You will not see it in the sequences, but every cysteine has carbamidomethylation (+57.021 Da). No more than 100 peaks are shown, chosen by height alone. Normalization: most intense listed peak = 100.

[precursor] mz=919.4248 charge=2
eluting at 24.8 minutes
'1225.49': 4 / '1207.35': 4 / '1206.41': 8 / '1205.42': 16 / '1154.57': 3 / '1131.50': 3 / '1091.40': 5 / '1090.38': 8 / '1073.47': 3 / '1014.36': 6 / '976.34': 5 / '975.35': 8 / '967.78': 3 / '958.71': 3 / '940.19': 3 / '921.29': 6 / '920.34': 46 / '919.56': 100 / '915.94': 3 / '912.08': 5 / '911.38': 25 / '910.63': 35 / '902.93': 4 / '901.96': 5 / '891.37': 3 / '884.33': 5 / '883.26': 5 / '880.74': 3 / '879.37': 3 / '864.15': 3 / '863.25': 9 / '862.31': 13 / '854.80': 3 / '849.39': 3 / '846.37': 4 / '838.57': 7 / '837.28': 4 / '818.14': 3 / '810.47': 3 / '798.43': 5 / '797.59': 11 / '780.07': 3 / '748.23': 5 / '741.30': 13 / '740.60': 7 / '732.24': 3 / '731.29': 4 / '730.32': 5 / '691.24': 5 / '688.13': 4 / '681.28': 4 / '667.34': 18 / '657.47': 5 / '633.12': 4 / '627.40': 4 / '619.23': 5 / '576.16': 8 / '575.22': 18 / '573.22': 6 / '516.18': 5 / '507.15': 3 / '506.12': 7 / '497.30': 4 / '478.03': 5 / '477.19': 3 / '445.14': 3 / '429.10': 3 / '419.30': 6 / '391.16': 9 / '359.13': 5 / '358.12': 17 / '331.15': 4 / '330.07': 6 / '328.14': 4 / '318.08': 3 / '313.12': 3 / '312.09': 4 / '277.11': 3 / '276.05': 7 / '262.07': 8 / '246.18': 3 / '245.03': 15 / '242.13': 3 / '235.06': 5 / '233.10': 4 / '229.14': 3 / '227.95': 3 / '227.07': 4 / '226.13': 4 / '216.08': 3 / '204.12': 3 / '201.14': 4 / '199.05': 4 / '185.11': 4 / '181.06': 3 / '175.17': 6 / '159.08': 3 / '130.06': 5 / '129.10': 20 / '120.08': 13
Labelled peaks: y1 at 175.17, y2 at 262.07, y3 at 391.16, y4 at 506.12, y5 at 619.23, y7 at 862.31, y8 at 975.35, y10 at 1205.42, y11++ at 667.34, y12++ at 741.30, y13++ at 797.59, y14++ at 854.80, b2 at 245.03, b3 at 358.12, b5 at 633.12, b2-H2O at 227.07, a3 at 330.07, a4 at 477.19, y9 or b9 at 1090.38, precursor-H2O++ at 910.63, imm F at 120.08, b3 iso1 at 359.13, y4 iso1 at 507.15, y10 iso1 at 1206.41
Interpretation: EDIFKDDLNELDESR
ID confidence: secure, 99%
PTMs: none; Error: -1.5 ppm; Share of listed intensity explained: 32%; Backbone bonds with an ion: 12 of 14; From protein: Tubulin gamma-1 chain (gammaTub23C, P23257); Residues: 416-430; Measured neutral mass: 1836.835 Da; Order taken from the database: N9-E10

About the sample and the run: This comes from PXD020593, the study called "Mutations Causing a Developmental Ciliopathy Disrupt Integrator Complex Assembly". Species listed for the study: Drosophila melanogaster and Homo sapiens. Proteins were digested with trypsin. Source instrument: Orbitrap Fusion. Fragments were measured at unit resolution, so match them within 0.5 m/z.